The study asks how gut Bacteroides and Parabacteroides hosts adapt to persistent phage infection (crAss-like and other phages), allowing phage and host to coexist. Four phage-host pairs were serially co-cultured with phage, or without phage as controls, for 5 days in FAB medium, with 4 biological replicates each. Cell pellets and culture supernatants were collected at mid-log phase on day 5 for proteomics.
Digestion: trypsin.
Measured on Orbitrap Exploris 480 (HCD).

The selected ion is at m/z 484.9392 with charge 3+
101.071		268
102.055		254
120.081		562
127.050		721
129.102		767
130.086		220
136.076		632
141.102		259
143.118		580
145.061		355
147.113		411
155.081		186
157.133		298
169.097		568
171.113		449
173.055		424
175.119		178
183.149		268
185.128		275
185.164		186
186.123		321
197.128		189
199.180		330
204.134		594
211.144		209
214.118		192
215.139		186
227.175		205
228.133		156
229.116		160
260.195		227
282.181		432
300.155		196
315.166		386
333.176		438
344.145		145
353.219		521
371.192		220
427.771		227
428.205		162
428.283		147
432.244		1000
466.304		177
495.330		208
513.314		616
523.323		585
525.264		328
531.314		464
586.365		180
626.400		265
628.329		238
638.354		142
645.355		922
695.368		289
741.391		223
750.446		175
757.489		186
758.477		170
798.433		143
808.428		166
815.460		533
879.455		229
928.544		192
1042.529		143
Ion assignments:
432.244 y4
645.355 y6
129.102 y1-H2O
204.134 y2
523.323 internal-PALALG
815.460 y8
353.219 internal-PALA
531.314 y5
333.176 y3
282.181 internal-PAL
173.055 b2
147.113 y1
315.166 y3-H2O
145.061 a2
525.264 b6
186.123 y2-H2O
695.368 b8
102.055 E immonium
628.329 y6-NH3
130.086 y1-NH3
928.544 y9
466.304 internal-PALAL
798.433 y8-NH3
638.354 b7
Proposed sequence: GDPALALGLNVVEGK (secure)
Modified residues: none | Intensity explained: 48% | Cleavages seen: 10 of 14 | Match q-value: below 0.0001 | Neutral mass: 1451.796 Da | Order not shown by the fragments: G1-D2, P3-A6